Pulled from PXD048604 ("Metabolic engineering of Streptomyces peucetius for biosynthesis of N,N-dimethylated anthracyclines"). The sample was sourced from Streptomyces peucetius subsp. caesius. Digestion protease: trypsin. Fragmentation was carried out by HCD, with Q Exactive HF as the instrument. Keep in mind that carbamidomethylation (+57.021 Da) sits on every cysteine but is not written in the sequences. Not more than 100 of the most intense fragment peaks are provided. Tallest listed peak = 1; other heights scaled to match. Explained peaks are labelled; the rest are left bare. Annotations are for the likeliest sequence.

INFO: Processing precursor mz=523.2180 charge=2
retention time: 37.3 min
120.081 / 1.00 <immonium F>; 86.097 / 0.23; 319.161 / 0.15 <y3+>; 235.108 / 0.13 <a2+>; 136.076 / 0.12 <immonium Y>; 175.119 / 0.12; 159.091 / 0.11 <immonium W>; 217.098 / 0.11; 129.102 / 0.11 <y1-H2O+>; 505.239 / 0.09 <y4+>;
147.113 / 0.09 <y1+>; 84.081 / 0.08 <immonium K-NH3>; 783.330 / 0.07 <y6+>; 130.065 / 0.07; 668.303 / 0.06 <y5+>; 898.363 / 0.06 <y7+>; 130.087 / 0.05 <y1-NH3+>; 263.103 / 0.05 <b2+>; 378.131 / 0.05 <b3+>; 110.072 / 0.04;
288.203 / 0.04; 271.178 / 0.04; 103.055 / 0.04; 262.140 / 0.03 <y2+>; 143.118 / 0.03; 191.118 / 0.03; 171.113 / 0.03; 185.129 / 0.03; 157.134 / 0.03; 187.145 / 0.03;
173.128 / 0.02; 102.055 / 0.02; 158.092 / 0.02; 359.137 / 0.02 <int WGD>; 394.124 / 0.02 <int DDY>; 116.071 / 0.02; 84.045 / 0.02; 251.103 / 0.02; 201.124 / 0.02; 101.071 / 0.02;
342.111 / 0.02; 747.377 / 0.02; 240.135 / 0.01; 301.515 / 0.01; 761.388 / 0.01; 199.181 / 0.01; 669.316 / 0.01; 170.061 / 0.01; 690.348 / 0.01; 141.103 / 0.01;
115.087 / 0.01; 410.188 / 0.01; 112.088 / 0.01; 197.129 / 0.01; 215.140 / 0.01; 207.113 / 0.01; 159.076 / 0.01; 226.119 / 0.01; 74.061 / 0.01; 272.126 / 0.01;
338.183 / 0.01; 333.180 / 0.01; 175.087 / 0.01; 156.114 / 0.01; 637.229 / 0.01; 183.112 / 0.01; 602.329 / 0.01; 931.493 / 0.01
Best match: FDDYWGDK - confident, 99%
Modified residues: none | Theoretical neutral mass: 1044.4189 Da | Precursor mass error: +2.5 ppm | Backbone bonds with an ion: 7 of 7 | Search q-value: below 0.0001 | Order not shown by the fragments: none